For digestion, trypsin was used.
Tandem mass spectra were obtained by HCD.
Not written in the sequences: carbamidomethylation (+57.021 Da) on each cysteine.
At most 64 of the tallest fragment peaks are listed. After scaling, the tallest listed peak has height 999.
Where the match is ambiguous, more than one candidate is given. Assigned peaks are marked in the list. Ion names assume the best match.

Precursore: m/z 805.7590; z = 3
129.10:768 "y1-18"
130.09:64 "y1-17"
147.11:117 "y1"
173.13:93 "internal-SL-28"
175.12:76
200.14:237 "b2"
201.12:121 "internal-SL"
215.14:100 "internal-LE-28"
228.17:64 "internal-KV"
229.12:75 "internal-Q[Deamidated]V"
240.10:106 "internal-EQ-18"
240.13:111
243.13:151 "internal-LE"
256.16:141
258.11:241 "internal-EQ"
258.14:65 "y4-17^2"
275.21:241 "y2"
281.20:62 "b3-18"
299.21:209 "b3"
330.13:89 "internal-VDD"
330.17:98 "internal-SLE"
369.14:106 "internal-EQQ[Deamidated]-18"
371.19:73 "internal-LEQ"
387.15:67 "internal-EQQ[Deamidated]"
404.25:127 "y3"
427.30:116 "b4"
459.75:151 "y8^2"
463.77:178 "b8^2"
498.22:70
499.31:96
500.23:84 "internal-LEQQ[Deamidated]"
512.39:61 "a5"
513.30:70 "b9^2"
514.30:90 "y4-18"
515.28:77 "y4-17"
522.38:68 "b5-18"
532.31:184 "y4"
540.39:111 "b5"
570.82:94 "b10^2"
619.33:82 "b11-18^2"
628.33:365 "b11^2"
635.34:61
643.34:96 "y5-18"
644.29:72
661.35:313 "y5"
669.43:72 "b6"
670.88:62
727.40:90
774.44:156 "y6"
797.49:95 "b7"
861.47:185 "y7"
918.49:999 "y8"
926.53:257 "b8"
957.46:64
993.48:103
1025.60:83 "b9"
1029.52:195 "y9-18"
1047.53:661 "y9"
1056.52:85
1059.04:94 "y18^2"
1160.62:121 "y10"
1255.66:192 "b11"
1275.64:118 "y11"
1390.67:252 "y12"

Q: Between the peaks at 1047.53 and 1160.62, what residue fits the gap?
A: The observed gap, 113.09, agrees with the residue mass of leucine or isoleucine (L/I), 113.08.

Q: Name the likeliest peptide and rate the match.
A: AKVKLEQQ[Deamidated]VDDLEGSLEQEKK (0.90) or AKVKLEQ[Deamidated]QVDDLEGSLEQEKK (0.10)
The site of the modification is ambiguous.

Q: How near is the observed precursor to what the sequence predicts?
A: Theory gives m/z 805.7586; the error is then +0.5 ppm.

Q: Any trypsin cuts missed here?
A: 3, located after K2, K4 and K20.